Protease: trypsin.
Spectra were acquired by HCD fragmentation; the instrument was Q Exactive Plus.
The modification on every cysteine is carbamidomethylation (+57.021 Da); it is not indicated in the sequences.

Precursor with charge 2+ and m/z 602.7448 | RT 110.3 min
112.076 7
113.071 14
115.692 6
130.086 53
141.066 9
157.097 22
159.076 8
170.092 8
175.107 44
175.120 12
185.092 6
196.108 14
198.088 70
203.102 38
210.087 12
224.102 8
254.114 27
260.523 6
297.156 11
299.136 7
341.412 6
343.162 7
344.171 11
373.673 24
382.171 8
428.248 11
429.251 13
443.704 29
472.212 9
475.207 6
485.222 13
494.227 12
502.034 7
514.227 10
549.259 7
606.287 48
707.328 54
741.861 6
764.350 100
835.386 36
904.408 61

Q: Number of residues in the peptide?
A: The peptide is 11 residues long.

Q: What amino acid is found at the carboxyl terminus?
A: R (arginine).

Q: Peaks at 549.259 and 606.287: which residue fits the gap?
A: Gap 57.028: glycine (G), residue mass 57.021.

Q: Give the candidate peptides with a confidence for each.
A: TTS(+79.97)AGTGGMWR, probability 98%

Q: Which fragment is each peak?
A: {"141.066": "internal-GT-H2O", "159.076": "internal-GT", "175.107": "a2", "175.120": "y1", "185.092": "b2-H2O", "203.102": "b2", "343.162": "b4-H3PO4", "344.171": "y2-NH3", "373.673": "y7-H2O^2", "475.207": "y3-NH3", "549.259": "y4", "606.287": "y5", "707.328": "y6", "764.350": "y7", "835.386": "y8", "904.408": "y9-H3PO4"}

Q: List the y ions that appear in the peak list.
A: y1, y4, y5, y6, y7 and y8.

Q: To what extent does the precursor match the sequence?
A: Theory gives m/z 602.7445; the error is then +0.6 ppm.

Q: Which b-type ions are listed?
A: b2.